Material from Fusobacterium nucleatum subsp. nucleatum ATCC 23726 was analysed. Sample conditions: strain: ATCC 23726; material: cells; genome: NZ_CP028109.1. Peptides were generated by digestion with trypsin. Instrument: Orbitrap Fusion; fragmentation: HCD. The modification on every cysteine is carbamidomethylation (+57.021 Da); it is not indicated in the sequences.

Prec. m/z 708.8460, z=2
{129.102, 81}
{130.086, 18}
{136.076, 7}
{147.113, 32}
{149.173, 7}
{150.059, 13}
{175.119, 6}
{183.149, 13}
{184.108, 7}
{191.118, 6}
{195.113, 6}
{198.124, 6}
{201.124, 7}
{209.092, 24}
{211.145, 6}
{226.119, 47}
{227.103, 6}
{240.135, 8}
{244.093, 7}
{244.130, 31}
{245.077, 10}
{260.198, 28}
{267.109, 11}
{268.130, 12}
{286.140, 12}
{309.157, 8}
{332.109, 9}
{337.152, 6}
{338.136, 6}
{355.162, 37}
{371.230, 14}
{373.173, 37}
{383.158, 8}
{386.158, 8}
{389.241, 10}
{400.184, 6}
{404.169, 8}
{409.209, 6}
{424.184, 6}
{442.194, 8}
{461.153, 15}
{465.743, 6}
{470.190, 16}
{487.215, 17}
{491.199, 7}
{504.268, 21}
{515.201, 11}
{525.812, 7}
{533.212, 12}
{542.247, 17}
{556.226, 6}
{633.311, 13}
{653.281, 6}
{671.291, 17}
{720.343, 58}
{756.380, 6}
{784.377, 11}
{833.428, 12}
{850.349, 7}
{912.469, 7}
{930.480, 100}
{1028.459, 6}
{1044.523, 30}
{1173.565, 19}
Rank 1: DKENPISEDELK
Posterior probability: 0.99
PTMs: none | Chemical formula: C59H97N15O25 | Calculated mass: 1415.6780 Da | Precursor mass error: -0.4 ppm | Matched intensity: 74% | From protein: Ribosome-recycling factor (frr, Q8R5Z9) | Neutral mass: 1415.677 Da
Peak labels:
{129.102, 81} y1-H2O
{130.086, 18} y1-NH3
{136.076, 7} ?
{147.113, 32} y1
{149.173, 7} ?
{150.059, 13} ?
{175.119, 6} ?
{183.149, 13} int PI-CO
{184.108, 7} ?
{191.118, 6} ?
{195.113, 6} ?
{198.124, 6} ?
{201.124, 7} int IS
{209.092, 24} ?
{211.145, 6} int PI
{226.119, 47} b2-H2O
{227.103, 6} b2-NH3
{240.135, 8} ?
{244.093, 7} int EN
{244.130, 31} b2
{245.077, 10} int ED
{260.198, 28} y2
{267.109, 11} ?
{268.130, 12} ?
{286.140, 12} ?
{309.157, 8} ?
{332.109, 9} int SED
{337.152, 6} ?
{338.136, 6} ?
{355.162, 37} b3-H2O
{371.230, 14} y3-H2O
{373.173, 37} b3
{383.158, 8} ?
{386.158, 8} ?
{389.241, 10} y3
{400.184, 6} ?
{404.169, 8} ?
{409.209, 6} ?
{424.184, 6} ?
{442.194, 8} ?
{461.153, 15} int SEDE
{465.743, 6} y8++
{470.190, 16} b4-NH3
{487.215, 17} b4
{491.199, 7} ?
{504.268, 21} y4
{515.201, 11} ?
{525.812, 7} ?
{533.212, 12} ?
{542.247, 17} int PISED
{556.226, 6} ?
{633.311, 13} y5
{653.281, 6} ?
{671.291, 17} int PISEDE
{720.343, 58} y6
{756.380, 6} ?
{784.377, 11} ?
{833.428, 12} y7
{850.349, 7} ?
{912.469, 7} y8-H2O
{930.480, 100} y8
{1028.459, 6} b9
{1044.523, 30} y9
{1173.565, 19} y10